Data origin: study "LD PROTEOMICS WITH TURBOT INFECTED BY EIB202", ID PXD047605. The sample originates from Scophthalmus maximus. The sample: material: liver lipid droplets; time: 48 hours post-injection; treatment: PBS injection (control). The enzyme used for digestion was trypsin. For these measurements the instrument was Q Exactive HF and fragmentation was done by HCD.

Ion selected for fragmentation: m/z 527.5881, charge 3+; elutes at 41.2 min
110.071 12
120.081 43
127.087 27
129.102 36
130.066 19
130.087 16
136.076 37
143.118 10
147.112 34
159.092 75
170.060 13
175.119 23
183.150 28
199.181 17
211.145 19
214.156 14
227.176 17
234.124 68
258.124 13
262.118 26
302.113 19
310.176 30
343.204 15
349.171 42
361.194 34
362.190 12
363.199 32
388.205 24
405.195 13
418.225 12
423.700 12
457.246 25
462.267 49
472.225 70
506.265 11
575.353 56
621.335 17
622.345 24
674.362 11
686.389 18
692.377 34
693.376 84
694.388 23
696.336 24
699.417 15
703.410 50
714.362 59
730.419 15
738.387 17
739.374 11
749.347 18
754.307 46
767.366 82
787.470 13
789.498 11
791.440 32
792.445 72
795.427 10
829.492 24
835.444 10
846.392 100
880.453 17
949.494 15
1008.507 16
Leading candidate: M(+15.99)YKEEGIWAFYK
Est. probability: 90%
Mods: oxidation on M1 | Elemental formula: C76H105N15O20S | Calculated monoisotopic mass: 1579.7381 Da | Matched intensity: 24% | Bonds covered: 5 of 11 | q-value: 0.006 | Order taken from the database: M1-G6, W8-A9
Peaks accounted for:
147.112	y1 +K
310.176	y2 +Y
457.246	y3 +F
714.362	y5 +WA
754.307	b6
129.102	y1-H2O
130.087	y1-NH3
349.171	y5-NH3++
405.195	internal WAF
120.081	F immonium
136.076	Y immonium
159.092	W immonium